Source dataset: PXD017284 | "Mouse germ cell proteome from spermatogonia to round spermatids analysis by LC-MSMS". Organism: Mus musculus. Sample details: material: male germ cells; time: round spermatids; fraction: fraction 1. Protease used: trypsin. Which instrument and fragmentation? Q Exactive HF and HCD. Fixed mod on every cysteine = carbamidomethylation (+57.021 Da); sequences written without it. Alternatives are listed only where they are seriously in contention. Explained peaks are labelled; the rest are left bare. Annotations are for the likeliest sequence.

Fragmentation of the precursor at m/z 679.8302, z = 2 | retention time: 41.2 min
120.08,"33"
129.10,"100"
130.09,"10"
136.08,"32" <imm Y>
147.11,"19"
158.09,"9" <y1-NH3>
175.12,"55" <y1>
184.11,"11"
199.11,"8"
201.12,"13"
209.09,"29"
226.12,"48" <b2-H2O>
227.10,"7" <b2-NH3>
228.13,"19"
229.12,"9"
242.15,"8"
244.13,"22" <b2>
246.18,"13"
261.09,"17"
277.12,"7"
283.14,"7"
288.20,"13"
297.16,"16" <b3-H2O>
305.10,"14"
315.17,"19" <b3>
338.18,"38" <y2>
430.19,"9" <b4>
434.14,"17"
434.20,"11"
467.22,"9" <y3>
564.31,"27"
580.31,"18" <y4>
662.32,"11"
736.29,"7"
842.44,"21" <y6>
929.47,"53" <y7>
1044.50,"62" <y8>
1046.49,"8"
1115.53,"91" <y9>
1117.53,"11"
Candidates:
1) DKADSYVLEYR (prob. 0.99)
Modifications: none; Elemental formula: C60H91N15O21; Theoretical neutral mass: 1357.6514 Da; Explained intensity: 55%; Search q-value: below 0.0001; Protein's organism: Mus musculus; Precursor neutral mass: 1357.646 Da